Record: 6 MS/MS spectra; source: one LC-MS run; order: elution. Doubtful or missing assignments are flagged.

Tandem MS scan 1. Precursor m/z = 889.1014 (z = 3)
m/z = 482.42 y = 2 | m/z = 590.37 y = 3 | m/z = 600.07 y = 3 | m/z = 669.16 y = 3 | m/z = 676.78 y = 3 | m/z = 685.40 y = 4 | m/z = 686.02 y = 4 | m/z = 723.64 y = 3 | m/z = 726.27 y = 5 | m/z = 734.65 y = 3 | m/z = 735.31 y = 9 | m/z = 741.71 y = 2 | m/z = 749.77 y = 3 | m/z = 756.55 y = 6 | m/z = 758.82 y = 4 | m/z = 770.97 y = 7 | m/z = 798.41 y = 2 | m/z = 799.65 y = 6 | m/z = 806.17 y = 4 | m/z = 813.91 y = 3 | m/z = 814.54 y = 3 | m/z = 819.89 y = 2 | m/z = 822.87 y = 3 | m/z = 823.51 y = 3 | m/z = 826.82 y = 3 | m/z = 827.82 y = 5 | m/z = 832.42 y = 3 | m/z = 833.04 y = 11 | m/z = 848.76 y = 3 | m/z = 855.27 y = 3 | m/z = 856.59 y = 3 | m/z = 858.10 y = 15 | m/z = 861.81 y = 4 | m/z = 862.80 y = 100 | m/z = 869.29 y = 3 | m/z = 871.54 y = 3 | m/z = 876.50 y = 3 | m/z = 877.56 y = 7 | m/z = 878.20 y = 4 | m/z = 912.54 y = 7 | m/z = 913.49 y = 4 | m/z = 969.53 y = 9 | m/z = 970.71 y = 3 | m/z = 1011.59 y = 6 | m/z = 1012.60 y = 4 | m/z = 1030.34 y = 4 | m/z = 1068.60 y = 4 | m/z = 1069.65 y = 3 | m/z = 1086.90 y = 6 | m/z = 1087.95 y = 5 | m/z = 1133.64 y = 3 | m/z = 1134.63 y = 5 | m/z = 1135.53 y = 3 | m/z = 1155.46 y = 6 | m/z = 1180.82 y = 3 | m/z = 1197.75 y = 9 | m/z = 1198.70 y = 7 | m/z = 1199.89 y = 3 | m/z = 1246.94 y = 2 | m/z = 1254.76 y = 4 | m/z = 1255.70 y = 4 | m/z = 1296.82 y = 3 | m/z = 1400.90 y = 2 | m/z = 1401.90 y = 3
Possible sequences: no confident match

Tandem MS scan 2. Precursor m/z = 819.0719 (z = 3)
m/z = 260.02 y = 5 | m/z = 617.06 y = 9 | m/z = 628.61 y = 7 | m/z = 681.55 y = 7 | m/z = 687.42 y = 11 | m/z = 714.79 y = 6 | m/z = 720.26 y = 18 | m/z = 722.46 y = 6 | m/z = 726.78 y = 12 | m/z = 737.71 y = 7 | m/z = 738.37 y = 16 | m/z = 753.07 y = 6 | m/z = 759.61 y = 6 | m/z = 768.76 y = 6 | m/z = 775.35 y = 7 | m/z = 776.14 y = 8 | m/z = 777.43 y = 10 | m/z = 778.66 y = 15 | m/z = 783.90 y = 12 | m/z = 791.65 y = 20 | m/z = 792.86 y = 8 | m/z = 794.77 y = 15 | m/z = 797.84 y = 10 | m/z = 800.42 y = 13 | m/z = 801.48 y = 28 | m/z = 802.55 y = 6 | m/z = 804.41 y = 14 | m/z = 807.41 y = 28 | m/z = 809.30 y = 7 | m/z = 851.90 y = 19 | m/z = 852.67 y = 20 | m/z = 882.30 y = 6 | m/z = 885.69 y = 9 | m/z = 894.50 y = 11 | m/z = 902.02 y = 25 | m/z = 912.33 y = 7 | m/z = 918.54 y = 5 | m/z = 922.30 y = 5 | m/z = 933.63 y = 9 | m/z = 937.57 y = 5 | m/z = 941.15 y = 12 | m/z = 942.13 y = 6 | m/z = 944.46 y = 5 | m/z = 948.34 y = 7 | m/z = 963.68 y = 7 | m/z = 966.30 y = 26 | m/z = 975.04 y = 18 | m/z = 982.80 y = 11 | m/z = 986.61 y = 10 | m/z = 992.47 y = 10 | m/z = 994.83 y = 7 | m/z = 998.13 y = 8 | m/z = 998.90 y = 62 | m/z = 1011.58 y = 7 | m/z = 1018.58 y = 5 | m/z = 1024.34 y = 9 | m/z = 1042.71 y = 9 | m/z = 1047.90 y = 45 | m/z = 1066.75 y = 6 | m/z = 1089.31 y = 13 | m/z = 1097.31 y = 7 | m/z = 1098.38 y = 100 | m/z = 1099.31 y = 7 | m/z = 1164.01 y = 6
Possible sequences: unidentified

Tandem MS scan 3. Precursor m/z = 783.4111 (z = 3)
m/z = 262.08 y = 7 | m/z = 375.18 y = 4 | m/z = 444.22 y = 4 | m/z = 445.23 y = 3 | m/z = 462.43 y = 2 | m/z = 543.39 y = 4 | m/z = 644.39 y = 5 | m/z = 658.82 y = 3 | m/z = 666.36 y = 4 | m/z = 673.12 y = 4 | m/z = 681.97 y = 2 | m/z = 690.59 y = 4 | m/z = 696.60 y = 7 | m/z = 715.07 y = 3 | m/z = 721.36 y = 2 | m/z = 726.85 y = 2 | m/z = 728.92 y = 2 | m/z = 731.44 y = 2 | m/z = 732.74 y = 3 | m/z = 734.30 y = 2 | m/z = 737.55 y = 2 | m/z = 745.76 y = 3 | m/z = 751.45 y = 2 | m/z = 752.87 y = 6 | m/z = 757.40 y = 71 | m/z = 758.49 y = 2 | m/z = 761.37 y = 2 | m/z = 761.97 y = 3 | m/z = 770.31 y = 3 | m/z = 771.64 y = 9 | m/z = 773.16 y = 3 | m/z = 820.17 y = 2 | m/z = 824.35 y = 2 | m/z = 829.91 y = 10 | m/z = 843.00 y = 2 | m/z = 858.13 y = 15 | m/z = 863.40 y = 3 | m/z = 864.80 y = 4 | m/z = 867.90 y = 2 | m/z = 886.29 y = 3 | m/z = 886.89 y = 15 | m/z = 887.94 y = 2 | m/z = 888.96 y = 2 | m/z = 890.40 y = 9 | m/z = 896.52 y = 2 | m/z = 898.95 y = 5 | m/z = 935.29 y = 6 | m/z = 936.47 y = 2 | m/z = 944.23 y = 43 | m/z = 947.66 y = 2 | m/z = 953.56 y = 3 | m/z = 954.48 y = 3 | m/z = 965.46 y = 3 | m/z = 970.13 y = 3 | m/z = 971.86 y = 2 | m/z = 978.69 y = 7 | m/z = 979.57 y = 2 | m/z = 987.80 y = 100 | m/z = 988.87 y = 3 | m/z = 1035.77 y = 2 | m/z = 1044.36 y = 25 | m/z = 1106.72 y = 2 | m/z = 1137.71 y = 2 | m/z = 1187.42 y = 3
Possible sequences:
- FNISNGGPAPEAITDKIFQ(+0.98)ISK (confidence 65%)
- FNISN(+0.98)GGPAPEAITDKIFQISK (confidence 15%)
The site of the modification is ambiguous.
Marked peaks (first sequence):
m/z = 262.08 y = 7 label = b2 | m/z = 375.18 y = 4 label = b3 | m/z = 444.22 y = 4 label = b4-H2O | m/z = 445.23 y = 3 label = ? | m/z = 462.43 y = 2 label = ? | m/z = 543.39 y = 4 label = ? | m/z = 644.39 y = 5 label = ? | m/z = 658.82 y = 3 label = ? | m/z = 666.36 y = 4 label = ? | m/z = 673.12 y = 4 label = ? | m/z = 681.97 y = 2 label = ? | m/z = 690.59 y = 4 label = ? | m/z = 696.60 y = 7 label = ? | m/z = 715.07 y = 3 label = ? | m/z = 721.36 y = 2 label = ? | m/z = 726.85 y = 2 label = ? | m/z = 728.92 y = 2 label = ? | m/z = 731.44 y = 2 label = ? | m/z = 732.74 y = 3 label = ? | m/z = 734.30 y = 2 label = ? | m/z = 737.55 y = 2 label = ? | m/z = 745.76 y = 3 label = ? | m/z = 751.45 y = 2 label = ? | m/z = 752.87 y = 6 label = ? | m/z = 757.40 y = 71 label = ? | m/z = 758.49 y = 2 label = ? | m/z = 761.37 y = 2 label = ? | m/z = 761.97 y = 3 label = ? | m/z = 770.31 y = 3 label = b8-NH3 | m/z = 771.64 y = 9 label = ? | m/z = 773.16 y = 3 label = ? | m/z = 820.17 y = 2 label = ? | m/z = 824.35 y = 2 label = ? | m/z = 829.91 y = 10 label = y15++ | m/z = 843.00 y = 2 label = ? | m/z = 858.13 y = 15 label = b9 or y16++ | m/z = 863.40 y = 3 label = b17++ | m/z = 864.80 y = 4 label = ? | m/z = 867.90 y = 2 label = ? | m/z = 886.29 y = 3 label = ? | m/z = 886.89 y = 15 label = y17++ | m/z = 887.94 y = 2 label = ? | m/z = 888.96 y = 2 label = ? | m/z = 890.40 y = 9 label = ? | m/z = 896.52 y = 2 label = ? | m/z = 898.95 y = 5 label = ? | m/z = 935.29 y = 6 label = ? | m/z = 936.47 y = 2 label = ? | m/z = 944.23 y = 43 label = y18++ | m/z = 947.66 y = 2 label = ? | m/z = 953.56 y = 3 label = ? | m/z = 954.48 y = 3 label = ? | m/z = 965.46 y = 3 label = ? | m/z = 970.13 y = 3 label = ? | m/z = 971.86 y = 2 label = ? | m/z = 978.69 y = 7 label = ? | m/z = 979.57 y = 2 label = ? | m/z = 987.80 y = 100 label = y19++ | m/z = 988.87 y = 3 label = ? | m/z = 1035.77 y = 2 label = ? | m/z = 1044.36 y = 25 label = y20++ | m/z = 1106.72 y = 2 label = ? | m/z = 1137.71 y = 2 label = ? | m/z = 1187.42 y = 3 label = ?

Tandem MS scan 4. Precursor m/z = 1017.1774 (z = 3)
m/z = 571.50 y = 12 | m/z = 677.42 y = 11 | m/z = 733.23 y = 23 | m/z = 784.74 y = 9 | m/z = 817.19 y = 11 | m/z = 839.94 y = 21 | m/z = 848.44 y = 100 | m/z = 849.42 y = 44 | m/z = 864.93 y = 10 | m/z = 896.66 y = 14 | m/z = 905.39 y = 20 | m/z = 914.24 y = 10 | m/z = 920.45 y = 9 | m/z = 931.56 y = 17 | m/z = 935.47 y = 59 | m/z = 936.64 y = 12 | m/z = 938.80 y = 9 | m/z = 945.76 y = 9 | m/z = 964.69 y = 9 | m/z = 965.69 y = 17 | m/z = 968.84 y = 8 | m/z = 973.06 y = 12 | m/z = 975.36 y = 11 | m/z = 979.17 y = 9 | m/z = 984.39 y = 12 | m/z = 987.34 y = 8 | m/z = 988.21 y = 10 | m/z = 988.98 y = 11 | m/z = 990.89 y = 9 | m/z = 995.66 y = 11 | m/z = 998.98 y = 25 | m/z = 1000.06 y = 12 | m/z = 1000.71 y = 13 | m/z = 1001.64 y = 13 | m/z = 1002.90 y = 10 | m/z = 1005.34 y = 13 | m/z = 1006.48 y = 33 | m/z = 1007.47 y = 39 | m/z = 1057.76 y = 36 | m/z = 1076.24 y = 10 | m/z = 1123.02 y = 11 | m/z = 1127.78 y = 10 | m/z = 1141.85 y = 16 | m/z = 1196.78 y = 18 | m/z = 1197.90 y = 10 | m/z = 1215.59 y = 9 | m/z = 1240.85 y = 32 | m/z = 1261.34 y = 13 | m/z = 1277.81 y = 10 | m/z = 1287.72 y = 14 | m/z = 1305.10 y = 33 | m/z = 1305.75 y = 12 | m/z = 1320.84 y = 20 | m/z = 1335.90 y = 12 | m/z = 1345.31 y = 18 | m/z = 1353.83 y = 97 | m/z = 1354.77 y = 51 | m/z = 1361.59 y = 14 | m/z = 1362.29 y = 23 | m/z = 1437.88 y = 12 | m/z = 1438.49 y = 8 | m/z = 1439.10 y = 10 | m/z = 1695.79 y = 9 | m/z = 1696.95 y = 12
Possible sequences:
- VLELDNVKSEIIPMFSNLASDEQDSVR selected as M+1 (confidence 60%)
- VLELDNVKSEIIPMFSN(+0.98)LASDEQDSVR (confidence 15%)
- VLELDNVKSEIIPMFSNLASDEQ(+0.98)DSVR (confidence 10%)
Taxon: Mus musculus
Marked peaks (first sequence):
m/z = 571.50 y = 12 label = ? | m/z = 677.42 y = 11 label = b12++ | m/z = 733.23 y = 23 label = y6 | m/z = 784.74 y = 9 label = ? | m/z = 817.19 y = 11 label = ? | m/z = 839.94 y = 21 label = ? | m/z = 848.44 y = 100 label = y7 | m/z = 849.42 y = 44 label = y7 iso1 | m/z = 864.93 y = 10 label = b15++ | m/z = 896.66 y = 14 label = ? | m/z = 905.39 y = 20 label = y16++ | m/z = 914.24 y = 10 label = ? | m/z = 920.45 y = 9 label = ? | m/z = 931.56 y = 17 label = ? | m/z = 935.47 y = 59 label = y8 | m/z = 936.64 y = 12 label = y8 iso1 | m/z = 938.80 y = 9 label = ? | m/z = 945.76 y = 9 label = ? | m/z = 964.69 y = 9 label = ? | m/z = 965.69 y = 17 label = b17++ | m/z = 968.84 y = 8 label = ? | m/z = 973.06 y = 12 label = ? | m/z = 975.36 y = 11 label = ? | m/z = 979.17 y = 9 label = ? | m/z = 984.39 y = 12 label = ? | m/z = 987.34 y = 8 label = ? | m/z = 988.21 y = 10 label = ? | m/z = 988.98 y = 11 label = ? | m/z = 990.89 y = 9 label = ? | m/z = 995.66 y = 11 label = ? | m/z = 998.98 y = 25 label = ? | m/z = 1000.06 y = 12 label = ? | m/z = 1000.71 y = 13 label = ? | m/z = 1001.64 y = 13 label = ? | m/z = 1002.90 y = 10 label = ? | m/z = 1005.34 y = 13 label = ? | m/z = 1006.48 y = 33 label = y9 | m/z = 1007.47 y = 39 label = ? | m/z = 1057.76 y = 36 label = b19++ | m/z = 1076.24 y = 10 label = ? | m/z = 1123.02 y = 11 label = ? | m/z = 1127.78 y = 10 label = b10 | m/z = 1141.85 y = 16 label = ? | m/z = 1196.78 y = 18 label = ? | m/z = 1197.90 y = 10 label = ? | m/z = 1215.59 y = 9 label = y11-H2O | m/z = 1240.85 y = 32 label = ? | m/z = 1261.34 y = 13 label = ? | m/z = 1277.81 y = 10 label = ? | m/z = 1287.72 y = 14 label = ? | m/z = 1305.10 y = 33 label = ? | m/z = 1305.75 y = 12 label = ? | m/z = 1320.84 y = 20 label = y12 | m/z = 1335.90 y = 12 label = b12-H2O or b24-H2O++ | m/z = 1345.31 y = 18 label = ? | m/z = 1353.83 y = 97 label = b12 | m/z = 1354.77 y = 51 label = b12 iso1 | m/z = 1361.59 y = 14 label = ? | m/z = 1362.29 y = 23 label = ? | m/z = 1437.88 y = 12 label = b26++ | m/z = 1438.49 y = 8 label = ? | m/z = 1439.10 y = 10 label = ? | m/z = 1695.79 y = 9 label = y15 | m/z = 1696.95 y = 12 label = y15 iso1

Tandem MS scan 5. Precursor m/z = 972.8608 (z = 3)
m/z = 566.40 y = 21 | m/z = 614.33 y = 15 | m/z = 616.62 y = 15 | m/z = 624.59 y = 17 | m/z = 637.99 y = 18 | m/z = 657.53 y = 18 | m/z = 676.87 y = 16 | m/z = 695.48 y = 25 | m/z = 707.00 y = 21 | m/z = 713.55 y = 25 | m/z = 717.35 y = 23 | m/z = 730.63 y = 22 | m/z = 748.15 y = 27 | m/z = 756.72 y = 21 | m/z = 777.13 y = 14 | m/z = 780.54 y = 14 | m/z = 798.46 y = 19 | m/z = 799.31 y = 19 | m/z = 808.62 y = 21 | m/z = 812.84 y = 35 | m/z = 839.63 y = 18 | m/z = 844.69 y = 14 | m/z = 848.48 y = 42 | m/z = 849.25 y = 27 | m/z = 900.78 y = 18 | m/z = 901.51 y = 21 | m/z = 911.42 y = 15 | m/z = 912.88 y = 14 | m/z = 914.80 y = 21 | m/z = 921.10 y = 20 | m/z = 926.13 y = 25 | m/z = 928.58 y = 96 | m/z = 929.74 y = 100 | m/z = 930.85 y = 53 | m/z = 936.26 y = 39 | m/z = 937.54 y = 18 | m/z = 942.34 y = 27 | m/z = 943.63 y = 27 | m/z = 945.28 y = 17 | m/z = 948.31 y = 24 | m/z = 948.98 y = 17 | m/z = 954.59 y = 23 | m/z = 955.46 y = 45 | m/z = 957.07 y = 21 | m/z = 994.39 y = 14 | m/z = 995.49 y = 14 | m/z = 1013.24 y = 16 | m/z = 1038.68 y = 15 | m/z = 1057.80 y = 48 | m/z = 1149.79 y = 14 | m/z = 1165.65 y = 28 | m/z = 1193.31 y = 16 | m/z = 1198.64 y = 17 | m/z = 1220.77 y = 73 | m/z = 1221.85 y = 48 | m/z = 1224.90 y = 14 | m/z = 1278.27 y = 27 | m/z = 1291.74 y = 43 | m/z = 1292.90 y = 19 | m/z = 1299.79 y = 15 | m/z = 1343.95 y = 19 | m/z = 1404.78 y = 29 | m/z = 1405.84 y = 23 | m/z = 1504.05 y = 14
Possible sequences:
- VIADNVK(+58.01)DWSKVVLAYEPVWAIGTGK (confidence 25%)
- VIADNVKDWSK(+58.01)VVLAYEPVWAIGTGK (confidence 10%)
The site of the modification is ambiguous.
Marked peaks (first sequence):
m/z = 566.40 y = 21 label = ? | m/z = 614.33 y = 15 label = ? | m/z = 616.62 y = 15 label = ? | m/z = 624.59 y = 17 label = ? | m/z = 637.99 y = 18 label = ? | m/z = 657.53 y = 18 label = ? | m/z = 676.87 y = 16 label = ? | m/z = 695.48 y = 25 label = ? | m/z = 707.00 y = 21 label = ? | m/z = 713.55 y = 25 label = ? | m/z = 717.35 y = 23 label = ? | m/z = 730.63 y = 22 label = ? | m/z = 748.15 y = 27 label = b13-H2O++ | m/z = 756.72 y = 21 label = ? | m/z = 777.13 y = 14 label = ? | m/z = 780.54 y = 14 label = ? | m/z = 798.46 y = 19 label = b7 | m/z = 799.31 y = 19 label = ? | m/z = 808.62 y = 21 label = ? | m/z = 812.84 y = 35 label = ? | m/z = 839.63 y = 18 label = ? | m/z = 844.69 y = 14 label = ? | m/z = 848.48 y = 42 label = ? | m/z = 849.25 y = 27 label = ? | m/z = 900.78 y = 18 label = ? | m/z = 901.51 y = 21 label = ? | m/z = 911.42 y = 15 label = ? | m/z = 912.88 y = 14 label = ? | m/z = 914.80 y = 21 label = ? | m/z = 921.10 y = 20 label = ? | m/z = 926.13 y = 25 label = ? | m/z = 928.58 y = 96 label = y9 | m/z = 929.74 y = 100 label = ? | m/z = 930.85 y = 53 label = ? | m/z = 936.26 y = 39 label = ? | m/z = 937.54 y = 18 label = ? | m/z = 942.34 y = 27 label = ? | m/z = 943.63 y = 27 label = ? | m/z = 945.28 y = 17 label = ? | m/z = 948.31 y = 24 label = ? | m/z = 948.98 y = 17 label = ? | m/z = 954.59 y = 23 label = ? | m/z = 955.46 y = 45 label = ? | m/z = 957.07 y = 21 label = ? | m/z = 994.39 y = 14 label = ? | m/z = 995.49 y = 14 label = ? | m/z = 1013.24 y = 16 label = ? | m/z = 1038.68 y = 15 label = ? | m/z = 1057.80 y = 48 label = y10 | m/z = 1149.79 y = 14 label = ? | m/z = 1165.65 y = 28 label = ? | m/z = 1193.31 y = 16 label = ? | m/z = 1198.64 y = 17 label = ? | m/z = 1220.77 y = 73 label = y11 | m/z = 1221.85 y = 48 label = ? | m/z = 1224.90 y = 14 label = ? | m/z = 1278.27 y = 27 label = b22++ | m/z = 1291.74 y = 43 label = y12 | m/z = 1292.90 y = 19 label = y12 iso1 | m/z = 1299.79 y = 15 label = ? | m/z = 1343.95 y = 19 label = ? | m/z = 1404.78 y = 29 label = y13 | m/z = 1405.84 y = 23 label = y13 iso1 | m/z = 1504.05 y = 14 label = ?

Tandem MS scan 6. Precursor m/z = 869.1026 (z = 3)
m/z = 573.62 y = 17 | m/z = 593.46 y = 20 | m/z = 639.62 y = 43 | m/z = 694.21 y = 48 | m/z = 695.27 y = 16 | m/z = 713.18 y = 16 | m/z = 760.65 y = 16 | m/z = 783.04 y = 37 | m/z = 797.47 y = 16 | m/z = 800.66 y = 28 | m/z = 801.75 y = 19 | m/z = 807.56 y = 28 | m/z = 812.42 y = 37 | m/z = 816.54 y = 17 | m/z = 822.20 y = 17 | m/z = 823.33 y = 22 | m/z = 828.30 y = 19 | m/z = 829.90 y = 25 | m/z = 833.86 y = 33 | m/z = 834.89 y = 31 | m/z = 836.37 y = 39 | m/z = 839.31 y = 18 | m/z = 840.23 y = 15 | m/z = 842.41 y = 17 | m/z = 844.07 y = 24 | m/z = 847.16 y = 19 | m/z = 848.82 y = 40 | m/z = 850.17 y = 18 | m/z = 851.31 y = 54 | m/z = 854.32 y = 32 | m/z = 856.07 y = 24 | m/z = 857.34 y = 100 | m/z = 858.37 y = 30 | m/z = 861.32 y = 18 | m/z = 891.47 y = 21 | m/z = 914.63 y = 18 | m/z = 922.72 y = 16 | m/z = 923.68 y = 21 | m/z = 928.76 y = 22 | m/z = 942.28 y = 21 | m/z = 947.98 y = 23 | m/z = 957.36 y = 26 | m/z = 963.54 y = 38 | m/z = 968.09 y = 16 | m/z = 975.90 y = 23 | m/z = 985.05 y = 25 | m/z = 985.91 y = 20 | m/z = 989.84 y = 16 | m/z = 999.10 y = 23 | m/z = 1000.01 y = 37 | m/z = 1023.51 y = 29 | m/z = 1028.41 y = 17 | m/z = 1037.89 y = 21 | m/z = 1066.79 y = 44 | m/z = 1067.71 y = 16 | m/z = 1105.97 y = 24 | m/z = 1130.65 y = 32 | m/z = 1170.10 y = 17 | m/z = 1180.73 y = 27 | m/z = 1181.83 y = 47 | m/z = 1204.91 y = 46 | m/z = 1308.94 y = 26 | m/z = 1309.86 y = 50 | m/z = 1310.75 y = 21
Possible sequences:
- TPFGAYGGLLK(+57.02)DFSATDLTEFAAR (confidence 50%)
- TPFGAYGGLLKD(+57.02)FSATDLTEFAAR (confidence 20%)
The site of the modification is ambiguous.
Marked peaks (first sequence):
m/z = 573.62 y = 17 label = ? | m/z = 593.46 y = 20 label = y5 | m/z = 639.62 y = 43 label = b12++ | m/z = 694.21 y = 48 label = y6 or b7 | m/z = 695.27 y = 16 label = ? | m/z = 713.18 y = 16 label = ? | m/z = 760.65 y = 16 label = ? | m/z = 783.04 y = 37 label = ? | m/z = 797.47 y = 16 label = ? | m/z = 800.66 y = 28 label = ? | m/z = 801.75 y = 19 label = ? | m/z = 807.56 y = 28 label = y7 | m/z = 812.42 y = 37 label = ? | m/z = 816.54 y = 17 label = ? | m/z = 822.20 y = 17 label = ? | m/z = 823.33 y = 22 label = ? | m/z = 828.30 y = 19 label = ? | m/z = 829.90 y = 25 label = ? | m/z = 833.86 y = 33 label = ? | m/z = 834.89 y = 31 label = ? | m/z = 836.37 y = 39 label = ? | m/z = 839.31 y = 18 label = ? | m/z = 840.23 y = 15 label = ? | m/z = 842.41 y = 17 label = b16++ | m/z = 844.07 y = 24 label = ? | m/z = 847.16 y = 19 label = ? | m/z = 848.82 y = 40 label = ? | m/z = 850.17 y = 18 label = ? | m/z = 851.31 y = 54 label = ? | m/z = 854.32 y = 32 label = ? | m/z = 856.07 y = 24 label = ? | m/z = 857.34 y = 100 label = ? | m/z = 858.37 y = 30 label = ? | m/z = 861.32 y = 18 label = ? | m/z = 891.47 y = 21 label = ? | m/z = 914.63 y = 18 label = ? | m/z = 922.72 y = 16 label = ? | m/z = 923.68 y = 21 label = ? | m/z = 928.76 y = 22 label = ? | m/z = 942.28 y = 21 label = ? | m/z = 947.98 y = 23 label = ? | m/z = 957.36 y = 26 label = ? | m/z = 963.54 y = 38 label = ? | m/z = 968.09 y = 16 label = ? | m/z = 975.90 y = 23 label = ? | m/z = 985.05 y = 25 label = y18++ | m/z = 985.91 y = 20 label = ? | m/z = 989.84 y = 16 label = ? | m/z = 999.10 y = 23 label = ? | m/z = 1000.01 y = 37 label = ? | m/z = 1023.51 y = 29 label = y9 | m/z = 1028.41 y = 17 label = ? | m/z = 1037.89 y = 21 label = ? | m/z = 1066.79 y = 44 label = y19++ | m/z = 1067.71 y = 16 label = ? | m/z = 1105.97 y = 24 label = ? | m/z = 1130.65 y = 32 label = y21++ | m/z = 1170.10 y = 17 label = ? | m/z = 1180.73 y = 27 label = b22++ | m/z = 1181.83 y = 47 label = y11 | m/z = 1204.91 y = 46 label = ? | m/z = 1308.94 y = 26 label = ? | m/z = 1309.86 y = 50 label = ? | m/z = 1310.75 y = 21 label = ?

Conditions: The sample comes from Mus musculus. Peptides were produced with trypsin as the protease. Peptides were fragmented with CID and the spectra were recorded on LTQ Orbitrap Elite. Fragments were measured at unit resolution, so match them within 0.5 m/z.